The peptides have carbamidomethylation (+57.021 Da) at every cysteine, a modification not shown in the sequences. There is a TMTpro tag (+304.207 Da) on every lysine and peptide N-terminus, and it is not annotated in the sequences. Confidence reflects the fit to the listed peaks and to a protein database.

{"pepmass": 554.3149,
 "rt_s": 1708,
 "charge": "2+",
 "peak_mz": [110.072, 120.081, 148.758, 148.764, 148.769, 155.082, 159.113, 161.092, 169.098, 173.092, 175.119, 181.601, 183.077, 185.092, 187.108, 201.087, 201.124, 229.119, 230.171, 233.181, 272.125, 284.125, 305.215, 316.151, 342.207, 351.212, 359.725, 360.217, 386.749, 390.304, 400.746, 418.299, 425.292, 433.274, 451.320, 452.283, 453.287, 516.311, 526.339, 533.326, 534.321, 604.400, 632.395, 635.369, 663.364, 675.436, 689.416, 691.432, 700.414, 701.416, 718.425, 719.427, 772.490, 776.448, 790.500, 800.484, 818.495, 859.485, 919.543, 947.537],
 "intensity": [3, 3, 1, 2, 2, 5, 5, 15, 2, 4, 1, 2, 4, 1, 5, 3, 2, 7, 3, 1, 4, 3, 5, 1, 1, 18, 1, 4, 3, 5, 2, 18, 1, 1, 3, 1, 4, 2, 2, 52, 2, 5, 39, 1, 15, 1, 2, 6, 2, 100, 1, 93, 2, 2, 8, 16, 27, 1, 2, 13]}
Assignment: IDVSVEAA (0.99)
Theoretical neutral mass: 1106.6144 Da
Precursor mass error: +0.8 ppm
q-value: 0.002
Protein: Dihydrolipoyl dehydrogenase, mitochondrial (Dld, O08749)
Measured neutral mass: 1106.615 Da
Residues whose order the peaks leave open: none
Annotation: 161.092 y2+, 418.299 b1+, 533.326 b2+, 632.395 b3+, 719.427 b4+, 818.495 b5+, 947.537 b6+, 272.125 y3-H2O+, 701.416 b4-H2O+, 800.484 b5-H2O+, 390.304 a1+, 604.400 a3+, 691.432 a4+, 790.500 a5+, 919.543 a6+, 159.113 VS-CO internal, 169.098 VS-H2O internal, 173.092 EA-CO internal, 183.077 EA-H2O internal, 187.108 VS internal, 201.087 EA internal, 201.124 VE-CO internal, 229.119 VE internal, 316.151 SVE internal, 305.215 intact tag

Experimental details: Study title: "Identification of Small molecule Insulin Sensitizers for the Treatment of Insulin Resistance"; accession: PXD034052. The origin of the sample is Mus musculus. The sample: multiplex: pooled TMTpro-16plex channels of mixed experimental conditions. The sample was digested using trypsin. Mass spectrometer Orbitrap Eclipse, fragmentation HCD.